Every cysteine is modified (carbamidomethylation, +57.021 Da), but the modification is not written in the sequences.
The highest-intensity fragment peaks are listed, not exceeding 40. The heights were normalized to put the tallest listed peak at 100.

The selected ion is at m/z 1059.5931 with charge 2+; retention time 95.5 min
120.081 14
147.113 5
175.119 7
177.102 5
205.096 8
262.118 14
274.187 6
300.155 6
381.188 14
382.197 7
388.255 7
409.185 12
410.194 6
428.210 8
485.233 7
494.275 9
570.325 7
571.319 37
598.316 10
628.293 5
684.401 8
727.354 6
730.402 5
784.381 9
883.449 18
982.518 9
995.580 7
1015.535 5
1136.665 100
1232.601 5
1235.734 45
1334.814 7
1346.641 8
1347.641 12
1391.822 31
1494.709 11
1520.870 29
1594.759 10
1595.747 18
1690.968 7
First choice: VAEQGIEGVVPLELLPAEVR
Estimated confidence: near certain, 99%
PTMs: none; Formula: C95H160N24O30; Calculated mass: 2117.1732 Da; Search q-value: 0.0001
Annotated peaks:
175.119 y1
274.187 y2
300.155 b3
428.210 b4
485.233 b5
570.325 a6
571.319 y5
598.316 b6
684.401 y6
727.354 b7
784.381 b8
883.449 b9
982.518 b10
1136.665 y10
1235.734 y11
1391.822 y13
1520.870 y14
1690.968 y16

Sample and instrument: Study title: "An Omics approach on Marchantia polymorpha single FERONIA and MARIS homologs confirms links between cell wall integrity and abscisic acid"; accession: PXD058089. Sample organism: Marchantia polymorpha. Sample details: run type: fraction series; material: thallus with rhizoids; pooled conditions: Tak-1, Tak-2, Mpfer-1, Mpmri-1; extract: strong cation exchange fractionation; fraction: SCX fraction 6. The sample was digested using trypsin. These are HCD spectra acquired on Q Exactive Plus.